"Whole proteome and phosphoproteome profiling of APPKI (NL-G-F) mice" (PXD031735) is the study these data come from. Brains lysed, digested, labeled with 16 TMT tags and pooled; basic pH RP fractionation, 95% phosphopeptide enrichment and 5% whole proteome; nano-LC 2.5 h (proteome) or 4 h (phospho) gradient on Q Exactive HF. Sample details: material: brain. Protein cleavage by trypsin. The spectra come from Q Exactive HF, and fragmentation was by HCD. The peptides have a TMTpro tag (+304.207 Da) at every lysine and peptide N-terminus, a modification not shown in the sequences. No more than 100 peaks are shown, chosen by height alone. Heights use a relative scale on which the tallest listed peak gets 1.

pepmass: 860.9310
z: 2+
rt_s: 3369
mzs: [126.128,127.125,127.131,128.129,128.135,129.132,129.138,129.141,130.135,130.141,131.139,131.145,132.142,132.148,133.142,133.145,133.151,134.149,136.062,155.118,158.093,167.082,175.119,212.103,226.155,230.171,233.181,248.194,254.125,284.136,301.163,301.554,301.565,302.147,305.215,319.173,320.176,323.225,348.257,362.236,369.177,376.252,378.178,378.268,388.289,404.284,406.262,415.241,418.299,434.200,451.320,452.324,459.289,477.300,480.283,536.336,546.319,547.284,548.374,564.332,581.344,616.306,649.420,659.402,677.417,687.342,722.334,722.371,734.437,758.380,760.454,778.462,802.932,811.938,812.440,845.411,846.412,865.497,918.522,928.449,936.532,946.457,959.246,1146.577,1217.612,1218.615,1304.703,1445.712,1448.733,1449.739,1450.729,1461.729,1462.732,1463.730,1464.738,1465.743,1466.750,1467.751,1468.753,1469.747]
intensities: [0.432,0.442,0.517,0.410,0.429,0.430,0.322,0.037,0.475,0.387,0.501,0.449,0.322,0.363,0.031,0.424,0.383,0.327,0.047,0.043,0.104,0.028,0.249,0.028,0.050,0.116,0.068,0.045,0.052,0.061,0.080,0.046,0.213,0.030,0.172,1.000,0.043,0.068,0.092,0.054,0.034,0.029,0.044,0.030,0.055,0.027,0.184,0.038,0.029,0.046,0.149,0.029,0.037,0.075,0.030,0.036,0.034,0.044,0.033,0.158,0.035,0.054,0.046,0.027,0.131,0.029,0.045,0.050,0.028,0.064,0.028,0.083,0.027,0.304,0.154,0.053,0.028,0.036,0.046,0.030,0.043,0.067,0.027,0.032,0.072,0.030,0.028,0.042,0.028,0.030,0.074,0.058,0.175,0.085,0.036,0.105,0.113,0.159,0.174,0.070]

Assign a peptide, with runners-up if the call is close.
{"TASLTSAAS[Phospho]IDGSR": "99%"}

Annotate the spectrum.
mz,ion
175.119,y1+
319.173,y3+
434.200,y4+
547.284,y5+
406.262,b1+
477.300,b2+
564.332,b3+
677.417,b4+
778.462,b5+
865.497,b6+
936.532,b7+
158.093,y1-NH3+
301.163,y3-H2O+
302.147,y3-NH3+
616.306,y6-H3PO4+
687.342,y7-H3PO4+
758.380,y8-H3PO4+
845.411,y9-H3PO4+
946.457,y10-H3PO4+
1146.577,y12-H3PO4+
1217.612,y13-H3PO4+
459.289,b2-H2O+
546.319,b3-H2O+
659.402,b4-H2O+
760.454,b5-H2O+
918.522,b7-H2O+
1304.703,b11-H3PO4+
378.268,a1+
536.336,a3+
649.420,a4+
811.938,p-H3PO4++
305.215,intact tag
126.128,tag reporter
127.125,tag reporter
127.131,tag reporter
128.129,tag reporter
128.135,tag reporter
129.132,tag reporter
129.138,tag reporter
129.141,tag reporter
130.135,tag reporter
130.141,tag reporter
131.139,tag reporter
131.145,tag reporter
132.142,tag reporter
132.148,tag reporter
133.142,tag reporter
133.145,tag reporter
133.151,tag reporter
134.149,tag reporter
320.176,y3+ 13C
812.440,p-H3PO4++ 13C
846.412,y9-H3PO4+ 13C
1218.615,y13-H3PO4+ 13C

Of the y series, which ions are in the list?
y1, y3, y4 and y5.

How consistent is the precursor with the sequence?
From the calculated m/z, 860.9255, an error of +6.4 ppm follows.

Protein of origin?
Protein NDRG2 (Ndrg2, Q9QYG0), residues 330 to 343.